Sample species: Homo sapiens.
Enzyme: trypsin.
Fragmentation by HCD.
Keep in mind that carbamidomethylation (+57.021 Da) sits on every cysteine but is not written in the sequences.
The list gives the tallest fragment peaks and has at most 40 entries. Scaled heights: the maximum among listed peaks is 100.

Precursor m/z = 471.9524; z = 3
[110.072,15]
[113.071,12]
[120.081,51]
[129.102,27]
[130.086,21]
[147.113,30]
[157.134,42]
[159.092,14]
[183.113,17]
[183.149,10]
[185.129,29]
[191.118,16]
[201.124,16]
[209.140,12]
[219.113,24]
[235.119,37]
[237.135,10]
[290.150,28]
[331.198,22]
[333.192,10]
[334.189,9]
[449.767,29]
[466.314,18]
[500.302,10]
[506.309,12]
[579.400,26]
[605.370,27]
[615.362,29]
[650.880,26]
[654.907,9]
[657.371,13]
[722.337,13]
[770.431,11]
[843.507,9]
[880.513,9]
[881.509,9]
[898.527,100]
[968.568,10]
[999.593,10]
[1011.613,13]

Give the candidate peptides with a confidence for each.
IAAFLPARQLWK
Conf.: secure, 99%

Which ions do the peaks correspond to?
imm F 120.081, y(1)-H2O 129.102, y(1)-NH3 130.086, y(1) 147.113, a(2) 157.134, imm W 159.092, b(2) 185.129, AF-CO internal 191.118, AF internal 219.113, AAF internal 290.150, y(2) 333.192, y(7)++ 449.767, y(8)++ 506.309, y(10)++ 615.362, y(11)++ 650.880, y(7)-NH3 881.509, y(7) 898.527, b(9) 968.568, y(8) 1011.613

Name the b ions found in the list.
b2 and b9.

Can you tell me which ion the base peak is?
That peak, m/z 898.527, is y(7): the last 7 residues (PARQLWK), charge 1+.

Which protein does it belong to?
Trinucleotide repeat-containing gene 18 protein (TNRC18, O15417), residues 2778 to 2789.